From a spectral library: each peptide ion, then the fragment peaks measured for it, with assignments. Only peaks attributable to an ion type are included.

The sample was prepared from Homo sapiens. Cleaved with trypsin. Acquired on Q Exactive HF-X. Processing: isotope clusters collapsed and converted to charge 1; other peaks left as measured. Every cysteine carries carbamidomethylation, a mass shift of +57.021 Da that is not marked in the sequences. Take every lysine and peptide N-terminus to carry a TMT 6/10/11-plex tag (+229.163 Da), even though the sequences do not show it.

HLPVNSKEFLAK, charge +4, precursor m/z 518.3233
102.055(2) = imm E
110.071(4) = imm H
120.081(18) = imm F
169.134(22) = PV-CO internal
184.119(2) = b1^2+
197.129(5) = PV internal
202.082(2) = NS internal
230.171(61) = whole tag
240.661(7) = b2^2+
311.172(3) = PVN internal
339.235(13) = a1
367.230(82) = b1
376.276(25) = y1
427.288(1) = SK-H2O internal
445.298(3) = SK internal
447.314(46) = y2
452.319(9) = a2
480.314(100) = b2
487.308(2) = KE internal
541.330(3) = NSK-H2O internal
549.372(4) = a3
559.341(6) = NSK internal
560.398(20) = y3
574.341(5) = SKE internal
577.367(21) = b3
648.440(11) = a4
676.436(9) = b4
688.383(9) = NSKE internal
707.467(8) = y4
721.409(1) = SKEF internal
755.463(3) = PVNSK internal
790.479(4) = b5
818.499(2) = y5-H2O
836.510(2) = y5
877.518(1) = b6
884.505(3) = PVNSKE internal
1193.768(5) = y6
1206.774(1) = a7
1216.756(2) = b7-H2O
1234.769(4) = b7
1280.802(12) = y7
1335.817(3) = a8
1363.813(9) = b8
1377.824(4) = y8-NH3
1394.844(26) = y8
1493.914(5) = y9
1590.965(2) = y10
Conf.: 99%